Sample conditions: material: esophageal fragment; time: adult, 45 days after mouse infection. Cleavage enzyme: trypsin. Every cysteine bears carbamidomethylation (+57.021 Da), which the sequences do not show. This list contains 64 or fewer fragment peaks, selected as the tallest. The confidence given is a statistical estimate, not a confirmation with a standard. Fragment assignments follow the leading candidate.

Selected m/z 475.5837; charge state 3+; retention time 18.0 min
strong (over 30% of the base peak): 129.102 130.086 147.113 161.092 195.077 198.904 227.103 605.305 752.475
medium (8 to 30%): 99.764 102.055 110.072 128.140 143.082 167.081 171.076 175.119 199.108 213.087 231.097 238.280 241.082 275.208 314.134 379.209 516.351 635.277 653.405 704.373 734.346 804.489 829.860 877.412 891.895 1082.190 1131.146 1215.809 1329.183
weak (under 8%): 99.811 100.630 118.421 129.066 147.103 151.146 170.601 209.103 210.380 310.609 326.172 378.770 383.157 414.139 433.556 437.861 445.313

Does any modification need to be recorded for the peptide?
No, none.

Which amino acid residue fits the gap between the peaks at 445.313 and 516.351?
The step is 71.038; alanine (A) has residue mass 71.037 and matches it.

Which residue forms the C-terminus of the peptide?
The residue is lysine (K).

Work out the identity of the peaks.
147.113 is y1 +K; 275.208 is y2 +K; 445.313 is y4 +AV; 516.351 is y5 +A; 653.405 is y6 +H; 752.475 is y7 +V; 129.102 is y1-H2O; 130.086 is y1-NH3; 241.082 is b2-H2O; 102.055 is a1; 231.097 is a2; 314.134 is internal SPE; 326.172 is internal PEV; 379.209 is internal VHAA; 605.305 is internal PEVHAA; 110.072 is Imm-H

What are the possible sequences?
EETSPEVHAAVKK (very strong)